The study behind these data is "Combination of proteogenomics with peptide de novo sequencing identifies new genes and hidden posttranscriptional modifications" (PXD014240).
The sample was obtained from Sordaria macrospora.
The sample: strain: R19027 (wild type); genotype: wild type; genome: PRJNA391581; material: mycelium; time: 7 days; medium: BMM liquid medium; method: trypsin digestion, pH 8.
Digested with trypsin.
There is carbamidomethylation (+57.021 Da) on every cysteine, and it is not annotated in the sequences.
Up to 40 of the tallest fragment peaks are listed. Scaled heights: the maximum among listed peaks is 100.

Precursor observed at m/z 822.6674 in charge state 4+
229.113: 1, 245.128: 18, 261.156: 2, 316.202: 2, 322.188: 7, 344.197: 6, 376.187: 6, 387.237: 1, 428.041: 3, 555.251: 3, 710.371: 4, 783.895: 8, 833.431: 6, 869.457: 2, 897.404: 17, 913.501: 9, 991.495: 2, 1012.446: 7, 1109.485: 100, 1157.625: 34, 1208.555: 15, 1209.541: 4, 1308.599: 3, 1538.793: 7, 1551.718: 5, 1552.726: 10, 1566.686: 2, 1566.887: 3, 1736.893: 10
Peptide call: KGLDTPIHVDAASGGFVAPFVVPDLEW(diox)DFR
Confidence: 35%
Next best: something unlisted (confidence 65%)
Observed mass: 3286.640 Da
Assigned peaks: 1109.485 y8 | 245.128 internal PF | 897.404 y6 | 1208.555 y9 | 1736.893 b18 | 1552.726 y12 13C | 783.895 b16²⁺ | 1012.446 y7 | 322.188 y2 | 344.197 internal PFV | 833.431 b17²⁺ | 1551.718 y12 | 710.371 b15²⁺ | 555.251 y8²⁺